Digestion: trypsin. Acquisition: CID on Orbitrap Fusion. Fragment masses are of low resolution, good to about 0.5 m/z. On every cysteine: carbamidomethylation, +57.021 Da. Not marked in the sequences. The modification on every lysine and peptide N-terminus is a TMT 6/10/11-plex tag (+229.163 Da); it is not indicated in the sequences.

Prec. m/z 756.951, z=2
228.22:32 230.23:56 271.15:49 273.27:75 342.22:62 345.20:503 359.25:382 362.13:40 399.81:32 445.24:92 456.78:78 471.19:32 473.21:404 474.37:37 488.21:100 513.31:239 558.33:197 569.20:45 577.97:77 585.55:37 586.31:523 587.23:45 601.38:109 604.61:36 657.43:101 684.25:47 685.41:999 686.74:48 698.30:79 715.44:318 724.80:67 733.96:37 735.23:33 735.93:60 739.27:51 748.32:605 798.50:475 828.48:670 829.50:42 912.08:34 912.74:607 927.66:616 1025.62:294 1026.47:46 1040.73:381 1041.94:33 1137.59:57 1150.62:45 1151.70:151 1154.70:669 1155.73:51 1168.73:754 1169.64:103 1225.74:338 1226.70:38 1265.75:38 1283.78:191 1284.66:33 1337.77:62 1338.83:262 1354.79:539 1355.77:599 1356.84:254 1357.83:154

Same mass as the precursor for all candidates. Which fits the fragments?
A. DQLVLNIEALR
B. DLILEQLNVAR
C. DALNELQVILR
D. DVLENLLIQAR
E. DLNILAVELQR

The answer is DQLVLNIEALR, option A. Matches among the b and y ions: 18 for A, 5 for B, 4 for C, 5 for D and 8 for E.

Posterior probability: 99%
Fragment assignments: 271.15 -> y2-NH3, 342.22 -> y3-NH3, 345.20 -> b1, 359.25 -> y3, 445.24 -> a2, 471.19 -> y4-NH3, 473.21 -> b2, 474.37 -> b2 isotope, 488.21 -> y4, 558.33 -> a3, 569.20 -> b3-NH3, 586.31 -> b3, 587.23 -> b3 isotope, 601.38 -> y5, 657.43 -> a4, 685.41 -> b4, 715.44 -> y6, 748.32 -> p-H2O++, 798.50 -> b5, 828.48 -> y7, 829.50 -> y7 isotope, 927.66 -> y8, 1025.62 -> b7, 1026.47 -> b7 isotope, 1040.73 -> y9, 1137.59 -> b8-NH3, 1150.62 -> y10-H2O, 1151.70 -> y10-NH3, 1154.70 -> b8, 1155.73 -> b8 isotope, 1168.73 -> y10, 1169.64 -> y10 isotope, 1225.74 -> b9, 1226.70 -> b9 isotope, 1338.83 -> b10